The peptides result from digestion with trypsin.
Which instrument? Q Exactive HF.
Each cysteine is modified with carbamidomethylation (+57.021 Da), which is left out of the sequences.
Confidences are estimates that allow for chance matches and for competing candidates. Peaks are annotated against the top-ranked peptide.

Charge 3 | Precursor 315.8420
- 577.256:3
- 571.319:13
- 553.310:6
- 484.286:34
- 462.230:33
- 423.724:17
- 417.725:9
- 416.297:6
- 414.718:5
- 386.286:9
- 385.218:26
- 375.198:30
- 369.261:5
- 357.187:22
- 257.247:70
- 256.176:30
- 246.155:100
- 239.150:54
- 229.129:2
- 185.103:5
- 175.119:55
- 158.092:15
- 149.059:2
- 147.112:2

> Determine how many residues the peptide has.
8 residues.

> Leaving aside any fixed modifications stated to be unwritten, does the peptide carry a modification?
Yes, the following: deamidation on N4.

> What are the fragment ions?
| m/z | ion |
|---|---|
| 175.119 | y1 |
| 246.155 | y2 |
| 375.198 | y3 |
| 462.230 | y4 |
| 577.256 | y5 |
| 423.724 | y7^2 |
| 256.176 | b2 |
| 369.261 | b3 |
| 484.286 | b4 |
| 571.319 | b5 |
| 158.092 | y1-NH3 |
| 229.129 | y2-NH3 |
| 357.187 | y3-H2O |
| 414.718 | y7-H2O^2 |
| 239.150 | b2-NH3 |
| 553.310 | b5-H2O |
| 385.218 | RLN[+0.9840] internal |

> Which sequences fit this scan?
VRLN[+0.9840]SEAR
Estimated probability: 0.99
Runners-up: -

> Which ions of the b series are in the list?
b2, b3, b4 and b5.

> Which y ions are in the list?
y1, y2, y3, y4, y5 and y7.

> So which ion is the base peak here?
m/z 246.155 is y2: the last 2 residues (AR), charge 1+.